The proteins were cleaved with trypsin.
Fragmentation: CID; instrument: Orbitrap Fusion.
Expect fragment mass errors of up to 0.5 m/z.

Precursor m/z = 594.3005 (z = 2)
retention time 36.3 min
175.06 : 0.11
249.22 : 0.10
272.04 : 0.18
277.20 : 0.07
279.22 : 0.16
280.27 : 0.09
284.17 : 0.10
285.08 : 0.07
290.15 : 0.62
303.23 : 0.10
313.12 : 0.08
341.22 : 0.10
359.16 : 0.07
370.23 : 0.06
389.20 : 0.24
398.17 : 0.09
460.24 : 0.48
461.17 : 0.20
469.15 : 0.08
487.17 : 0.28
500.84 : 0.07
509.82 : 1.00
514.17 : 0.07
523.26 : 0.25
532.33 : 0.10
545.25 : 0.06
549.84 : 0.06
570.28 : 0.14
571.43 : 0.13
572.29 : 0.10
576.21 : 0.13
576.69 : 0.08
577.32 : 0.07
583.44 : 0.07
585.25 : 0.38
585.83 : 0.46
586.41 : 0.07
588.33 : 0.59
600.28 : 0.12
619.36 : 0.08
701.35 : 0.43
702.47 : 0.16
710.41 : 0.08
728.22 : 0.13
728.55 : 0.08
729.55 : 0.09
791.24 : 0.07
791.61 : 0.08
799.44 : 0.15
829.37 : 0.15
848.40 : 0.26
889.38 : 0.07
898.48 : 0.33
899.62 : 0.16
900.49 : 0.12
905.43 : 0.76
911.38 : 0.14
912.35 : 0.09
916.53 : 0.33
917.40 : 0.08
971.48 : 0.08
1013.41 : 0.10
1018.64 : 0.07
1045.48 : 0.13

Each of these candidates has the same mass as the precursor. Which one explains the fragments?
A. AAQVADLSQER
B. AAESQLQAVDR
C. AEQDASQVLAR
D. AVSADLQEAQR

B fits best.

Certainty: 99%
Interpreted peaks: 290.15 -> y2, 588.33 -> y5, 460.24 -> y4, 701.35 -> y6, 585.25 -> p-H2O(2+), 898.48 -> b9, 916.53 -> y8, 487.17 -> b5, 523.26 -> y9(2+), 389.20 -> y3, 461.17 -> y4 M+1, 272.04 -> b3, 702.47 -> y6 M+1, 899.62 -> b9 M+1, 799.44 -> b8, 829.37 -> y7, 570.28 -> y5-H2O, 728.22 -> b7, 1045.48 -> y9, 600.28 -> b6, 175.06 -> y1, 1013.41 -> b10, 341.22 -> b4-H2O, 710.41 -> b7-H2O, 917.40 -> y8 M+1, 469.15 -> b5-H2O, 359.16 -> b4, 549.84 -> y10-H2O(2+)